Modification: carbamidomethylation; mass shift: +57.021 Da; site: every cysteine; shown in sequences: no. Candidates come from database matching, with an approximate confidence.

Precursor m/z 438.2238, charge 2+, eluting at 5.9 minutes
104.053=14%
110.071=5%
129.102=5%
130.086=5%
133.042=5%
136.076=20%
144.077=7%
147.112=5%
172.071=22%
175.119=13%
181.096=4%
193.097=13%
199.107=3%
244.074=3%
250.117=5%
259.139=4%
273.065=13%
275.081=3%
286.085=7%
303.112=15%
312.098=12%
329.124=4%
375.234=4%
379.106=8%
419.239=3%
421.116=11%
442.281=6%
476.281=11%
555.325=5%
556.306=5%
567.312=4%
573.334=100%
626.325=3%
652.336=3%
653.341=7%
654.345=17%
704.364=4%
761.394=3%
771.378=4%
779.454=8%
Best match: NGMPTISR
Chance of being right: 99%
Mods: none; Chemical formula: C35H62N12O12S; Matched intensity: 54%; Backbone bonds with an ion: 6 of 7; Neutral mass: 874.433 Da; Stretches of unproven order: I6-S7
Assignments:
ion	m/z
y1	175.119
y3	375.234
y4	476.281
y5	573.334
y7	761.394
b2	172.071
b3	303.112
y5-H2O	555.325
y5-NH3	556.306
b3-NH3	286.085
a2	144.077
int. PT-H2O	181.096
int. PT	199.107
Imm-M	104.053

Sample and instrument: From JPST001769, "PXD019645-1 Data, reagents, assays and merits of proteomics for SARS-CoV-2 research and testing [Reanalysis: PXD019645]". Enzymatic digestion was performed using trypsin. The experiment used Orbitrap Fusion Lumos as its mass spectrometer.